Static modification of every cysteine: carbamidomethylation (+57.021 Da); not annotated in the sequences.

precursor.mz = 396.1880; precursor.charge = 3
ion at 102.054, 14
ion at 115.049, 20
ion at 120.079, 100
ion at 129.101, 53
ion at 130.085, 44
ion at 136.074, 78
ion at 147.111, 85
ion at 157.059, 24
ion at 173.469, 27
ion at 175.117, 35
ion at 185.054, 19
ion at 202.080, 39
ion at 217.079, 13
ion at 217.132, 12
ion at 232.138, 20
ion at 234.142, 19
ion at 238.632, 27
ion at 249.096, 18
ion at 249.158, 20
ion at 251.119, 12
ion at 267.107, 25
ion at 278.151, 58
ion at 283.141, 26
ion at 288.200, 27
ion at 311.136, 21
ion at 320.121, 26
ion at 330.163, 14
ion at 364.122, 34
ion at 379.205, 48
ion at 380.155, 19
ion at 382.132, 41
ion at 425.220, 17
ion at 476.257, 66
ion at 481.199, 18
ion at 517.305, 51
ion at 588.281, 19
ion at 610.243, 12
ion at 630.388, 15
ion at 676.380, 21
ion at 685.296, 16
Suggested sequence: EHDVETPFGR
Est. probability: 0.99
PTMs: none; Calculated monoisotopic mass: 1185.5415 Da; Bonds covered: 8 of 9; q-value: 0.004; Specificity: one end was not made by the enzyme
Peak labels: 175.117: y1; 232.138: y2; 379.205: y3; 476.257: y4; 238.632: y4^2; 267.107: b2; 382.132: b3; 481.199: b4; 610.243: b5; 249.096: b2-H2O; 364.122: b3-H2O; 102.054: a1; 330.163: int VET; 120.079: imm. F

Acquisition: The sample comes from Labeo rohita. Proteomic comparison of intestine tissue of Labeo rohita (rohu) infected with Aeromonas hydrophila versus PBS-injected controls, sampled 48 hours after challenge. Label-free discovery proteomics on four pooled samples per group, with targeted SRM validation. The sample: material: intestine tissue; treatment: vehicle (PBS injection); time: 48 hours post infection. The digestion used trypsin. The measurements used Orbitrap Fusion as the mass spectrometer and HCD for fragmentation.